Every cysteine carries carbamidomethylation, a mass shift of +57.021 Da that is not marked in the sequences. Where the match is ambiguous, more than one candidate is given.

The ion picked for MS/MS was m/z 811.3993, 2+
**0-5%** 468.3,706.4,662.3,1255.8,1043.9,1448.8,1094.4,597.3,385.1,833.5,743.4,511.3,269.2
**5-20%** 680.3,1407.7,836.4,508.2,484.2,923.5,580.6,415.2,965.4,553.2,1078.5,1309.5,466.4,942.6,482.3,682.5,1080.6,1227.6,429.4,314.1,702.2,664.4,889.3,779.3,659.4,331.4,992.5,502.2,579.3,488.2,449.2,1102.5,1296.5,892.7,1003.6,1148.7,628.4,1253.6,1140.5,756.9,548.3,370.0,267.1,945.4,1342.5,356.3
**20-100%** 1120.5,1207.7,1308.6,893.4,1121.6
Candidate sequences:
* TIVTSPEDVTASMDR: 0.99
PTMs: none
Chemical formula: C66H112N18O27S
Intensity explained: 50%
Bond coverage: 8 of 14
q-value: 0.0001
Organism: Leishmania donovani
Neutral mass: 1620.784 Da
Residues whose order the peaks leave open: T1-I2, P6-D8, S12-R15
Peak annotations: b(3) at 314.1, b(4) at 415.2, b(5)-H2O at 484.2, b(5) at 502.2, y(4) at 508.2, y(5) at 579.3, y(6)-H2O at 662.3, y(6) at 680.3, y(7) at 779.3, b(9) at 942.6, y(10)-H2O at 1102.5, y(10) at 1120.5, y(10) isotope at 1121.6, y(11) at 1207.7, y(12) at 1308.6, y(12) isotope at 1309.5, y(13) at 1407.7

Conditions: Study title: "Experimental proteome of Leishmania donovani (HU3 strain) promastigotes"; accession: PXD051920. Species: Leishmania donovani. Experimental condition: strain: HU3; material: promastigote cells; time: mid-logarithmic growth phase; medium: RPMI with 10% fetal bovine serum and hemin. The proteins were cleaved with trypsin. Instrument: LTQ Orbitrap Velos. Fragment m/z values are accurate only to about 0.5.